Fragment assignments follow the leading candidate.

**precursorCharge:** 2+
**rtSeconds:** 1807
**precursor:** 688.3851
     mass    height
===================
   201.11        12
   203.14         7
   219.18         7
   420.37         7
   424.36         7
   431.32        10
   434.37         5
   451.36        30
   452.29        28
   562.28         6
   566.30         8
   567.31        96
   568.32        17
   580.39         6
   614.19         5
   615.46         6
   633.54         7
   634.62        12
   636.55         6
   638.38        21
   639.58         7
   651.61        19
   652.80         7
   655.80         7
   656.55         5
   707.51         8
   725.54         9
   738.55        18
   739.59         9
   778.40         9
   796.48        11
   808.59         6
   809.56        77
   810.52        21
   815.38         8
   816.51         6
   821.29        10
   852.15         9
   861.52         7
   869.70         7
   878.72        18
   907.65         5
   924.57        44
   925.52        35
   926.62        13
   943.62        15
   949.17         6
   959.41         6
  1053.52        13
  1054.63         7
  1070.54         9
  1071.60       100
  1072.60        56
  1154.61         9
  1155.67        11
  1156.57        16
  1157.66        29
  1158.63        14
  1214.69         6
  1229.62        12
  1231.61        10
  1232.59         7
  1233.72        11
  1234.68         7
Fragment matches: 451.36 [y1 +K[iTRAQ8plex]], 580.39 [y2 +E], 651.61 [y3 +A], 738.55 [y4 +S], 809.56 [y5 +A], 924.57 [y6 +D], 452.29 [b1 +[iTRAQ8plex]-F], 567.31 [b2 +D], 638.38 [b3 +A], 725.54 [b4 +S], 796.48 [b5 +A], 434.37 [y1-17], 633.54 [y3-18], 707.51 [b4-18], 778.40 [b5-18], 424.36 [a1], 568.32 [b2 M+1], 639.58 [b3 M+1], 652.80 [y3 M+1], 739.59 [y4 M+1], 810.52 [y5 M+1]
Rank 1: [iTRAQ8plex]-FDASAEK[iTRAQ8plex] (confidence 99%)
PTMs: an iTRAQ 8-plex tag on the N-terminus and an iTRAQ 8-plex tag on K7
Molecular formula: C47[13C]14H98N14[15N]2O19
Explained intensity: 45%
Bond coverage: 6 of 6
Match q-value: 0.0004
Measured neutral mass: 1374.756 Da
Residues whose order the peaks leave open: none

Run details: Organism of origin: Rattus rattus. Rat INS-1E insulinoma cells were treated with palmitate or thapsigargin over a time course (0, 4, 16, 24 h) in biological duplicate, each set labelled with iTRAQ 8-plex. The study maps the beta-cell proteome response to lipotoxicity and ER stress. Conditions of this sample: material: INS-1E insulinoma cells; strain: INS-1E. Proteins were digested with trypsin. Fragment spectra were generated by CID and measured on LTQ Orbitrap Velos. Expect fragment mass errors of up to 0.5 m/z.